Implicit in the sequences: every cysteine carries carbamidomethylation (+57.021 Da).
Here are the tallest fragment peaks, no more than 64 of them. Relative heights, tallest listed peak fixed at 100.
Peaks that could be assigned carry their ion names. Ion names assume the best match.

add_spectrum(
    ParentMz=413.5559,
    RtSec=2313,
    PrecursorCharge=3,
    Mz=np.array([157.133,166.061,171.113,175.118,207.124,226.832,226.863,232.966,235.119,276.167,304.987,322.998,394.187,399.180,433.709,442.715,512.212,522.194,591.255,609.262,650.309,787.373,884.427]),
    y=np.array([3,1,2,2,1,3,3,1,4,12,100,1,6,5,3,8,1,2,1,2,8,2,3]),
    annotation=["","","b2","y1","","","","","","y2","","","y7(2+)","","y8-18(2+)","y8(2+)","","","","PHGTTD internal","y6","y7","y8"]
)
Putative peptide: GIAIPHGTTDTR (very high)
Modifications: none | Elemental formula: C52H87N17O18 | Explained intensity: 28% | From protein: Multiphosphoryl transfer protein (fruB, P69812) | Location: 57-68 | Organism: Escherichia coli | Observed mass: 1237.646 Da | Termini: one end was not made by the enzyme

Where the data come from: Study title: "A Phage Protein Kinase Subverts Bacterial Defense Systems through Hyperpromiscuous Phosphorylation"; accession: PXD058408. The sample was taken from Escherichia coli. Recorded for this sample: material: cells. Cleavage enzyme: trypsin. Fragmentation by HCD.